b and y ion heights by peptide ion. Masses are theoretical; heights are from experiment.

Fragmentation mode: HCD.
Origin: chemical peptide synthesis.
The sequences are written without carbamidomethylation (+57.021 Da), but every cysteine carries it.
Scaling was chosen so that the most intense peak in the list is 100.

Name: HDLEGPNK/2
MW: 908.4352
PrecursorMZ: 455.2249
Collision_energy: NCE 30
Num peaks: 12
147.113 43 y(1)
253.093 100 b(2)
261.156 11 y(2)
358.208 18 y(3)
366.177 25 b(3)
415.230 61 y(4)
495.220 50 b(4)
544.273 14 y(5)
552.241 71 b(5)
657.357 50 y(6)
763.337 25 b(7)
772.384 86 y(7)

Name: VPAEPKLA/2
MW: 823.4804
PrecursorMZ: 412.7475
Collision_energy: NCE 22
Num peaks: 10
197.128 6 b(2)
203.139 2 y(2)
363.213 100 y(7)++
368.224 4 b(7)++
397.208 3 b(4)
428.287 7 y(4)
557.329 2 y(5)
622.356 3 b(6)
628.366 14 y(6)
725.419 10 y(7)

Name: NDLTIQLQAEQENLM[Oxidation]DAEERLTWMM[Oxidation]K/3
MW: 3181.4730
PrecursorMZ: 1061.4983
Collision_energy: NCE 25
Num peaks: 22
230.077 31 b(2)
294.148 6 y(2)
343.161 49 b(3)
425.189 5 y(3)
444.209 47 b(4)
557.293 8 b(5)
611.268 5 y(4)
685.352 17 b(6)
786.846 11 y(12)++
798.436 18 b(7)
964.931 6 y(15)++
1028.960 22 y(16)++
1093.482 33 y(17)++
1110.543 5 y(8)
1129.000 58 y(18)++
1193.030 67 y(19)++
1249.572 88 y(20)++
1310.623 11 y(10)
1313.601 100 y(21)++
1370.143 56 y(22)++
1420.667 37 y(23)++
1572.686 6 y(12)

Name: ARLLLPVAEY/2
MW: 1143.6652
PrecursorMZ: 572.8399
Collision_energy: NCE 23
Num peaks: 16
182.081 55 y(1)
311.124 27 y(2)
332.729 18 b(6)++
382.161 22 y(3)
382.263 14 b(7)++
417.782 60 b(8)++
454.314 10 b(4)
481.229 1 y(4)
482.303 63 b(9)++
567.398 90 b(5)
578.282 58 y(5)
664.450 2 b(6)
691.366 7 y(6)
763.519 72 b(7)
834.556 100 b(8)
963.599 61 b(9)

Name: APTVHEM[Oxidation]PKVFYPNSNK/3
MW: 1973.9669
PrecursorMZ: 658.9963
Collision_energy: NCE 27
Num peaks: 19
147.113 21 y(1)
169.097 14 b(2)
261.156 7 y(2)
270.145 21 b(3)
348.188 7 y(3)
504.253 14 b(9)++
506.272 7 b(5)
553.787 14 b(10)++
559.283 43 y(5)
635.315 100 b(6)
722.347 21 y(6)
735.358 7 y(12)++
782.350 14 b(7)
803.888 86 y(13)++
853.422 21 y(14)++
869.415 36 y(7)
903.946 50 y(15)++
952.472 7 y(16)++
968.484 21 y(8)

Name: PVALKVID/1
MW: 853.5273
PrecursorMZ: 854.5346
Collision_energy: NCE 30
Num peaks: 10
197.128 14 b(2)
247.129 2 y(2)
268.166 89 b(3)
381.250 65 b(4)
474.292 24 y(4)
509.345 61 b(5)
587.376 10 y(5)
608.413 100 b(6)
658.413 4 y(6)
721.497 39 b(7)

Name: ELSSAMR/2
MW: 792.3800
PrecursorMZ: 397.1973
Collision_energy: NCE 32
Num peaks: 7
175.119 25 y(1)
243.134 2 b(2)
306.159 17 y(2)
377.197 40 y(3)
464.229 39 y(4)
551.261 100 y(5)
664.345 4 y(6)

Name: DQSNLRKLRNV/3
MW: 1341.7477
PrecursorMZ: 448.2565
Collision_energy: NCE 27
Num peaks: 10
244.093 8 b(2)
388.230 1 y(3)
393.259 1 y(6)++
449.801 2 y(7)++
501.314 7 y(4)
506.822 10 y(8)++
550.338 100 y(9)++
556.320 3 b(9)++
614.368 5 y(10)++
629.409 1 y(5)

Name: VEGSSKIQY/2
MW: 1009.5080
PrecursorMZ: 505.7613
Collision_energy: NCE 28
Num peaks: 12
182.081 22 y(1)
229.118 56 b(2)
286.140 4 b(3)
310.140 4 y(2)
373.172 2 b(4)
423.224 3 y(3)
638.351 9 y(5)
701.383 5 b(7)
725.383 6 y(6)
782.404 100 y(7)
829.441 9 b(8)
911.447 28 y(8)